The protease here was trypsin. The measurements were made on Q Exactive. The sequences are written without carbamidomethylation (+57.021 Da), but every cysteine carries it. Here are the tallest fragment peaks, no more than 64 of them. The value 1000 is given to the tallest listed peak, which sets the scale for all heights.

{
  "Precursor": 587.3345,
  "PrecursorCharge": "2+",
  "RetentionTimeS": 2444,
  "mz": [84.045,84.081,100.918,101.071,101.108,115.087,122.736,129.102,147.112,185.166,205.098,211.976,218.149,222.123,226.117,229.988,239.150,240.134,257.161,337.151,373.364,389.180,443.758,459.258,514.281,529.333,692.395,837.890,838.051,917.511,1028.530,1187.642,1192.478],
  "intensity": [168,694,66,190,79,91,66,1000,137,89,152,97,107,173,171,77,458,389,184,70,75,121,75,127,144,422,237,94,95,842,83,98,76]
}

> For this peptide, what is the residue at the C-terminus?
That is lysine (K).

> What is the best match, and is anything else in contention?
KQPQYPLTAK - 99%

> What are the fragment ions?
129.102 [y1-H2O] | 917.511 [y8] | 84.081 [immonium K-NH3] | 239.150 [b2-H2O] | 529.333 [y5] | 240.134 [b2-NH3] | 692.395 [y6] | 101.071 [immonium Q] | 257.161 [b2] | 226.117 [internal QP] | 84.045 [immonium Q-NH3] | 514.281 [b9++] | 147.112 [y1] | 459.258 [y8++] | 389.180 [internal PQY] | 218.149 [y2] | 1028.530 [y9-NH3] | 101.108 [a1]